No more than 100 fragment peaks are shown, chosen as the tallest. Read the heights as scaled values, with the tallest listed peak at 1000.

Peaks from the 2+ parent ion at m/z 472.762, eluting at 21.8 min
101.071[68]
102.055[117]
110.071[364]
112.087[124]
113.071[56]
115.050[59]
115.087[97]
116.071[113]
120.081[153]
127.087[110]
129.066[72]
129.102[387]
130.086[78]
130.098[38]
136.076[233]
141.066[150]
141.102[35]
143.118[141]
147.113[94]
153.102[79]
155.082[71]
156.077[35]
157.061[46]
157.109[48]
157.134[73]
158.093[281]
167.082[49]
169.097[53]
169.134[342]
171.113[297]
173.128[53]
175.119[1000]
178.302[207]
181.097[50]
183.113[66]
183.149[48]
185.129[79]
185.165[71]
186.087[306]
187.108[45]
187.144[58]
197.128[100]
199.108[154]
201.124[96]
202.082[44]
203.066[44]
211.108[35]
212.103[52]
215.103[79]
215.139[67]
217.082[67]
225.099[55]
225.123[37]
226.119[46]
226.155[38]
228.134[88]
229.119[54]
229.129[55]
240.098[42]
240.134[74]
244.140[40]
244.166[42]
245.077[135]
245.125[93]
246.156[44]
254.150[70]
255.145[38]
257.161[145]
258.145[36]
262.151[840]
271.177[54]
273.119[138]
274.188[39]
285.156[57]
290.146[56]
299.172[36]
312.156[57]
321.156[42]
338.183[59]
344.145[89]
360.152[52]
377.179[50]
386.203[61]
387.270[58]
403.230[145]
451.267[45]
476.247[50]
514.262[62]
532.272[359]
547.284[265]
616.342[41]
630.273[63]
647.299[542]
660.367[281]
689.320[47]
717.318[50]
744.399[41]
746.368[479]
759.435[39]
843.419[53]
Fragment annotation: 112.087 -> imm. R-NH3, 115.050 -> b2, 157.109 -> y1-H2O, 158.093 -> a3, 175.119 -> y1, 186.087 -> b3, 228.134 -> int GAV, 244.140 -> y2-H2O, 245.125 -> y2-NH3, 257.161 -> a4, 262.151 -> y2, 285.156 -> b4, 360.152 -> y3-NH3, 377.179 -> y3, 451.267 -> b6-H2O, 476.247 -> y4, 547.284 -> y5, 660.367 -> y6, 759.435 -> y7
Leading candidate: GGAVLAVDSR
ID confidence: very strong
Elemental formula: C39H69N13O14 | Cleavages seen: 8 of 9

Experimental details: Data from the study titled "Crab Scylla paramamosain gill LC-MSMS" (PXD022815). The sample was prepared from Scylla paramamosain. Proteolytic enzyme: trypsin. Run on Orbitrap Fusion Lumos, fragmented with HCD.